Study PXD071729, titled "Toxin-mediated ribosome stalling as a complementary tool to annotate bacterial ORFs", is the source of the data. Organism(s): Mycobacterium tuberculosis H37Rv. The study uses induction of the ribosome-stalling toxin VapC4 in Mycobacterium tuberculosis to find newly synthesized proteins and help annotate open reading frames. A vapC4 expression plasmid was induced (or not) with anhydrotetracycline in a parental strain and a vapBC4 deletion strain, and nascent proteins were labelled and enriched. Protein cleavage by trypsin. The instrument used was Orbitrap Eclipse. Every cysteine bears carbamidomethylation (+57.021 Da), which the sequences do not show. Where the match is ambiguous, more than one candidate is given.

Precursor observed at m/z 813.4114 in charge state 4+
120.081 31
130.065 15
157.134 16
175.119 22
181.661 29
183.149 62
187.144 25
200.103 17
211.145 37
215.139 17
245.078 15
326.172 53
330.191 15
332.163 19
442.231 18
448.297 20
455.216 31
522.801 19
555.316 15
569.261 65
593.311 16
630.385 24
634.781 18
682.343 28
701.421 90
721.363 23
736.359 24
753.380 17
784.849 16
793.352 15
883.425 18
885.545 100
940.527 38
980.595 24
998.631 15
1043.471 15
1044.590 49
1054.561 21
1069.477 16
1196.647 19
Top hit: GGNPLFQSHMWDGSAVPIDENLAIAQELLK (tentative, 60%)
Neutral mass: 3249.616 Da
Matched peaks:
y3++: 187.144
y5: 630.385
y6: 701.421
y8: 885.545
y9: 998.631
b10: 1069.477
b15++: 793.352
b15-NH3++: 784.849
PID internal: 326.172
IAQE internal: 442.231
PIDE internal: 455.216
PIDEN internal: 569.261
PIDENL internal: 682.343
immonium F: 120.081